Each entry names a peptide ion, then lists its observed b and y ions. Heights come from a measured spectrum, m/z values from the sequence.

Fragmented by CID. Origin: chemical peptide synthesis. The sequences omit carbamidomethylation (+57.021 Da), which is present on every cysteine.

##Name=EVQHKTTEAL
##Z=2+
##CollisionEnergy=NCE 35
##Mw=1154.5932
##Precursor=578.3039
m/z | Height | Annotation
:--- | :--- | :---
203.139 | 21 | y2
229.118 | 4 | b2
311.669 | 1 | b5²⁺
332.182 | 2 | y3
357.177 | 1 | b3
400.219 | 3 | y7²⁺
412.717 | 4 | b7²⁺
433.229 | 4 | y4
464.248 | 6 | y8²⁺
477.238 | 28 | b8²⁺
512.757 | 100 | b9²⁺
513.783 | 4 | y9²⁺
534.277 | 4 | y5
622.331 | 4 | b5
662.372 | 12 | y6
723.378 | 16 | b6
799.431 | 13 | y7
824.426 | 4 | b7
927.489 | 4 | y8
953.469 | 14 | b8
1024.506 | 2 | b9
//

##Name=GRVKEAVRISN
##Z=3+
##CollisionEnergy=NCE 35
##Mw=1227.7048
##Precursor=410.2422
m/z | Height | Annotation
:--- | :--- | :---
133.061 | 22 | y1
214.130 | 17 | b2
220.093 | 11 | y2
221.150 | 11 | b4²⁺
285.672 | 61 | b5²⁺
313.198 | 17 | b3
321.190 | 39 | b6²⁺
330.195 | 28 | y6²⁺
333.177 | 17 | y3
370.724 | 17 | b7²⁺
394.717 | 17 | y7²⁺
441.293 | 78 | b4
448.775 | 28 | b8²⁺
489.278 | 44 | y4
505.317 | 28 | b9²⁺
548.833 | 100 | b10²⁺
570.336 | 17 | b5
588.346 | 39 | y5
659.383 | 56 | y6
788.426 | 6 | y7
//

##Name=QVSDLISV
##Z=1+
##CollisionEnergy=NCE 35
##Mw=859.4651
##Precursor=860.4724
m/z | Height | Annotation
:--- | :--- | :---
315.166 | 1 | b3
430.193 | 5 | b4
543.277 | 25 | b5
633.345 | 4 | y6
656.361 | 100 | b6
743.393 | 33 | b7
//

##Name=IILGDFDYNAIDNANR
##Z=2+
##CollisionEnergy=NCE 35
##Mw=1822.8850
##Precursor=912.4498
m/z | Height | Annotation
:--- | :--- | :---
289.162 | 3 | y2
340.259 | 4 | b3
360.199 | 5 | y3
397.281 | 1 | b4
474.242 | 21 | y4
512.308 | 5 | b5
589.269 | 54 | y5
659.376 | 7 | b6
702.353 | 28 | y6
742.824 | 3 | y13²⁺
773.390 | 22 | y7
774.403 | 18 | b7
799.366 | 100 | y14²⁺
855.908 | 7 | y15²⁺
887.433 | 32 | y8
937.467 | 10 | b8
1050.496 | 27 | y9
1051.510 | 14 | b9
1122.547 | 18 | b10
1165.523 | 29 | y10
1235.631 | 23 | b11
1312.592 | 23 | y11
1350.658 | 11 | b12
1427.619 | 9 | y12
1464.701 | 4 | b13
1484.640 | 28 | y13
1535.738 | 5 | b14
1597.724 | 15 | y14
1649.781 | 3 | b15
//

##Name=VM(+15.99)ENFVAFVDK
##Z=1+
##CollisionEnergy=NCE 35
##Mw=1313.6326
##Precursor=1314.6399
m/z | Height | Annotation
:--- | :--- | :---
376.154 | 1 | b3
490.197 | 8 | b4
508.277 | 46 | y4
579.314 | 99 | y5
637.265 | 21 | b5
678.382 | 53 | y6
736.333 | 25 | b6
807.371 | 34 | b7
825.451 | 30 | y7
939.493 | 83 | y8
954.439 | 68 | b8
1053.507 | 100 | b9
1068.536 | 51 | y9
1168.534 | 50 | b10
1215.571 | 10 | y10
//

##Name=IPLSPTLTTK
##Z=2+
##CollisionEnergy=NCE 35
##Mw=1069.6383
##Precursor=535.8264
m/z | Height | Annotation
:--- | :--- | :---
211.144 | 8 | b2
324.228 | 3 | b3
330.700 | 3 | y6²⁺
411.260 | 3 | b4
479.284 | 100 | y9²⁺
660.393 | 14 | y6
747.425 | 16 | y7
860.509 | 17 | y8
957.562 | 5 | y9
//

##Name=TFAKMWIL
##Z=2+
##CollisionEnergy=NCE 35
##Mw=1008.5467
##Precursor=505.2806
m/z | Height | Annotation
:--- | :--- | :---
245.186 | 9 | y2
249.123 | 35 | b2
320.160 | 8 | b3
381.223 | 1 | y6²⁺
383.191 | 2 | b6²⁺
431.265 | 10 | y3
439.733 | 58 | b7²⁺
448.255 | 13 | b4
454.757 | 4 | y7²⁺
562.306 | 3 | y4
579.296 | 6 | b5
690.401 | 8 | y5
761.438 | 100 | y6
765.375 | 22 | b6
878.459 | 67 | b7
//

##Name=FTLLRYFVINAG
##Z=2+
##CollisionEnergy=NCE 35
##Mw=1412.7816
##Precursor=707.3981
m/z | Height | Annotation
:--- | :--- | :---
261.119 | 12 | y3
374.203 | 10 | y4
397.732 | 3 | b6²⁺
470.256 | 2 | y8²⁺
473.272 | 8 | y5
475.292 | 1 | b4
526.798 | 1 | y9²⁺
577.342 | 6 | b9²⁺
583.340 | 2 | y10²⁺
620.340 | 11 | y6
631.393 | 6 | b5
634.364 | 21 | b10²⁺
669.882 | 100 | b11²⁺
783.404 | 2 | y7
794.456 | 4 | b6
939.505 | 6 | y8
941.524 | 23 | b7
1040.593 | 47 | b8
1052.589 | 3 | y9
1153.677 | 45 | b9
1165.673 | 2 | y10
1267.720 | 2 | b10
//

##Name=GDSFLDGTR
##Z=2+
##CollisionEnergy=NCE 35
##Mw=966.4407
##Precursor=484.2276
m/z | Height | Annotation
:--- | :--- | :---
173.056 | 6 | b2
175.119 | 6 | y1
260.088 | 13 | b3
276.167 | 4 | y2
333.188 | 28 | y3
354.687 | 4 | y6²⁺
398.203 | 28 | y7²⁺
407.156 | 11 | b4
448.215 | 79 | y4
455.717 | 4 | y8²⁺
520.240 | 23 | b5
561.299 | 100 | y5
635.267 | 13 | b6
692.289 | 4 | b7
708.367 | 17 | y6
793.336 | 4 | b8
795.400 | 15 | y7
//

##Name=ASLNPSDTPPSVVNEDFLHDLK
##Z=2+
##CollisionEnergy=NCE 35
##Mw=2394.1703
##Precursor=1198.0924
m/z | Height | Annotation
:--- | :--- | :---
375.224 | 1 | y3
386.203 | 2 | b4
512.283 | 4 | y4
570.288 | 1 | b6
625.367 | 3 | y5
685.315 | 4 | b7
756.888 | 2 | y13²⁺
772.435 | 10 | y6
786.363 | 14 | b8
805.415 | 11 | y14²⁺
855.938 | 4 | y15²⁺
883.416 | 2 | b9
887.462 | 6 | y7
913.452 | 1 | y16²⁺
980.468 | 2 | b10
1005.494 | 53 | y18²⁺
1016.505 | 3 | y8
1062.516 | 10 | y19²⁺
1067.500 | 2 | b11
1068.498 | 9 | b20²⁺
1119.058 | 6 | y20²⁺
1125.040 | 4 | b21²⁺
1130.548 | 17 | y9
1162.574 | 2 | y21²⁺
1166.569 | 17 | b12
1229.616 | 17 | y10
1265.637 | 4 | b13
1328.684 | 4 | y11
1415.717 | 6 | y12
1508.723 | 2 | b15
1512.769 | 11 | y13
1609.822 | 100 | y14
1623.750 | 5 | b16
1710.870 | 30 | y15
1770.818 | 2 | b17
1825.897 | 4 | y16
1883.902 | 2 | b18
1912.929 | 2 | y17
//

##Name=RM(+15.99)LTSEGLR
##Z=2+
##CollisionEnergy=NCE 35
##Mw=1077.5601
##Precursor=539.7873
m/z | Height | Annotation
:--- | :--- | :---
175.119 | 16 | y1
288.203 | 4 | y2
303.157 | 1 | b5²⁺
304.144 | 2 | b2
345.224 | 100 | y3
388.219 | 1 | y7²⁺
396.189 | 1 | b7²⁺
417.228 | 2 | b3
452.731 | 5 | b8²⁺
461.737 | 4 | y8²⁺
474.267 | 11 | y4
518.276 | 26 | b4
561.299 | 6 | y5
605.308 | 4 | b5
662.347 | 6 | y6
734.350 | 72 | b6
775.431 | 15 | y7
791.372 | 16 | b7
904.456 | 33 | b8
922.466 | 22 | y8
//

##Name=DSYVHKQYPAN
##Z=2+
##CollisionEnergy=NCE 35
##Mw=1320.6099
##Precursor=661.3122
m/z | Height | Annotation
:--- | :--- | :---
301.151 | 61 | y3
301.632 | 5 | b5²⁺
360.687 | 2 | y6²⁺
366.130 | 23 | b3
429.217 | 25 | y7²⁺
464.214 | 30 | y4
465.198 | 20 | b4
478.751 | 36 | y8²⁺
511.241 | 7 | b8²⁺
559.767 | 27 | b9²⁺
592.273 | 7 | y5
595.285 | 98 | b10²⁺
602.257 | 39 | b5
603.799 | 100 | y10²⁺
720.367 | 45 | y6
730.352 | 9 | b6
857.426 | 93 | y7
858.410 | 45 | b7
956.495 | 16 | y8
1021.474 | 89 | b8
//

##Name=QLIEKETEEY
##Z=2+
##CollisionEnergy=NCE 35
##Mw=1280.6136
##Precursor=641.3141
m/z | Height | Annotation
:--- | :--- | :---
182.081 | 8 | y1
242.150 | 14 | b2
311.124 | 14 | y2
355.234 | 16 | b3
421.735 | 10 | b7²⁺
440.166 | 8 | y3
484.277 | 10 | b4
520.743 | 18 | y8²⁺
541.214 | 45 | y4
550.777 | 100 | b9²⁺
577.285 | 8 | y9²⁺
612.372 | 18 | b5
670.257 | 6 | y5
741.414 | 4 | b6
798.352 | 29 | y6
842.462 | 8 | b7
927.394 | 43 | y7
971.504 | 22 | b8
1040.478 | 41 | y8
1100.547 | 20 | b9
//

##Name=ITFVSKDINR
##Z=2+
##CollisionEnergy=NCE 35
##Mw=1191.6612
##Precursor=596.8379
m/z | Height | Annotation
:--- | :--- | :---
215.139 | 3 | b2
289.162 | 3 | y2
362.207 | 6 | b3
366.704 | 8 | y6²⁺
402.246 | 31 | y3
416.238 | 11 | y7²⁺
461.276 | 5 | b4
489.772 | 100 | y8²⁺
517.273 | 33 | y4
540.296 | 61 | y9²⁺
548.308 | 2 | b5
645.368 | 25 | y5
676.403 | 2 | b6
732.400 | 98 | y6
791.430 | 19 | b7
831.468 | 36 | y7
904.514 | 2 | b8
978.537 | 27 | y8
1018.557 | 3 | b9
1079.584 | 2 | y9
//